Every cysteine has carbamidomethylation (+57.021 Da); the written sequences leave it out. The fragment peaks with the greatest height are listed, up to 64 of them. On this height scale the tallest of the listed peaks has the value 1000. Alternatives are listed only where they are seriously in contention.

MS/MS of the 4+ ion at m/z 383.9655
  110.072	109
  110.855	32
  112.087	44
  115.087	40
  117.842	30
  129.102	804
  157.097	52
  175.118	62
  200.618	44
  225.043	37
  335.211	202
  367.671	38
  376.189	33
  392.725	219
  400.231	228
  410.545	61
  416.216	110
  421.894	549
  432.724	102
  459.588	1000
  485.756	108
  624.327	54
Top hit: GVIHRGEDRIPAGR
ID confidence: confident
Alternatives: none found
Mods: none | Molecular formula: C64H109N25O19 | Precursor mass error: -0.2 ppm | Intensity explained: 89% | Bond coverage: 7 of 13 | From protein: tRNA uridine 5-carboxymethylaminomethyl modification enzyme MnmG (mnmG, B8GW33) | Species: Caulobacter vibrioides | Observed mass: 1531.833 Da
Identified fragments: 459.59 [y12+++], 129.10 [a2], 421.89 [y11+++], 400.23 [y4], 392.73 [y7++], 335.21 [y6++], 110.07 [immonium H], 485.76 [y9++], 432.72 [b8++], 175.12 [y1], 157.10 [b2], 200.62 [y4++], 112.09 [immonium R-NH3]

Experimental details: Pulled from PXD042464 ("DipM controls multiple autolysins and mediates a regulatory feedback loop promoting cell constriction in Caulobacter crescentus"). Taxonomy: Caulobacter vibrioides. Formaldehyde-crosslinked cells grown in M2G with xylose were lysed (French press, Triton X-100), anti-FLAG magnetic bead pull-down, on-bead trypsin digestion, C18 cleanup, LC-MS/MS on Q Exactive Plus. Recorded for this sample: strain: NA1000 derivative; material: cells; extract: anti-FLAG co-immunoprecipitation after formaldehyde crosslinking. The proteins underwent trypsin digestion. For these measurements the instrument was Q Exactive Plus and fragmentation was done by HCD.